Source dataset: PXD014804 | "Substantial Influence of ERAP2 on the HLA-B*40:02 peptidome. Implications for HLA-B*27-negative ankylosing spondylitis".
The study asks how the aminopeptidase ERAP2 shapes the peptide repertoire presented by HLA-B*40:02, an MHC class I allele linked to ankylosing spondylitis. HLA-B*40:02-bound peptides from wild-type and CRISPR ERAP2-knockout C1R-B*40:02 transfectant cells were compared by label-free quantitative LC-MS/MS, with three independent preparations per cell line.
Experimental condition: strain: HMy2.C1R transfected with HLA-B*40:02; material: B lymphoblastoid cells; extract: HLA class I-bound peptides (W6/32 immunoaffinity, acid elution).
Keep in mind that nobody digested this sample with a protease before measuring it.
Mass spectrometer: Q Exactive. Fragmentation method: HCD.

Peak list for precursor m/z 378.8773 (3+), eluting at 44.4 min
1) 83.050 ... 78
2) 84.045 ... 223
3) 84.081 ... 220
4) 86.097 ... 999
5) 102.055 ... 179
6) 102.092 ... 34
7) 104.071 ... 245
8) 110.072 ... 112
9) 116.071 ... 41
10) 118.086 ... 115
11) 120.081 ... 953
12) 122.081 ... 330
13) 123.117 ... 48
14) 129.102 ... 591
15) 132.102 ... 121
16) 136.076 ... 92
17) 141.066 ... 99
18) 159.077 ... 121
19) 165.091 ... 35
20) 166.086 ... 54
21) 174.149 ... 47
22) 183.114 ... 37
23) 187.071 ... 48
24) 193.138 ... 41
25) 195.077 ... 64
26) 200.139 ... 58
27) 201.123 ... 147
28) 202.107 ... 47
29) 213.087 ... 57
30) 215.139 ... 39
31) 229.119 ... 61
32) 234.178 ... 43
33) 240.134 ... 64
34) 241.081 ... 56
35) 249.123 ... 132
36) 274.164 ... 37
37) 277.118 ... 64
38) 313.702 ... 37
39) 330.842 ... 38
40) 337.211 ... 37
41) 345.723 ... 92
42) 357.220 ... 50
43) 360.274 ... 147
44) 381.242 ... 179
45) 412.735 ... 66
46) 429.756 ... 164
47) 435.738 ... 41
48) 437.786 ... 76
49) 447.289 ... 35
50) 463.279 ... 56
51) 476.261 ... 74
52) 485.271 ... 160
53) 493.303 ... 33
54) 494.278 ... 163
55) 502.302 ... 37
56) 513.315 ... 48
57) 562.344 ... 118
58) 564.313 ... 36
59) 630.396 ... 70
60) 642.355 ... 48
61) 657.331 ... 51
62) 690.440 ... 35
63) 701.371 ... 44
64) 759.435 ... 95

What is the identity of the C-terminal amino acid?
Residue: valine (V).

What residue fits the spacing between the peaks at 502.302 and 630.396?
gap=128.094; residue=lysine (K); residue mass=128.095

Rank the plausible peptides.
{"FEVEKREVV": 0.99}

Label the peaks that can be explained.
118.09: y1 +V
502.30: y4 +REV
630.40: y5 +K
759.44: y6 +E
429.76: y7^2 +V
494.28: y8^2 +E
277.12: b2 +FE
485.27: y4-NH3
249.12: a2
513.32: internal-VEKR
84.05: E-H2O immonium
84.08: K-NH3 immonium
102.06: E immonium
120.08: F immonium

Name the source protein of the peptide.
Dedicator of cytokinesis protein 4 (DOCK4, Q8N1I0), residues 1456 to 1464.

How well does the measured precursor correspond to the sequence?
The calculated value is m/z 378.8766, and the resulting error is +1.8 ppm.

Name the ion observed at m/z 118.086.
The peak at m/z 118.086 comes from y1, that is, the last residue (V), charge 1+.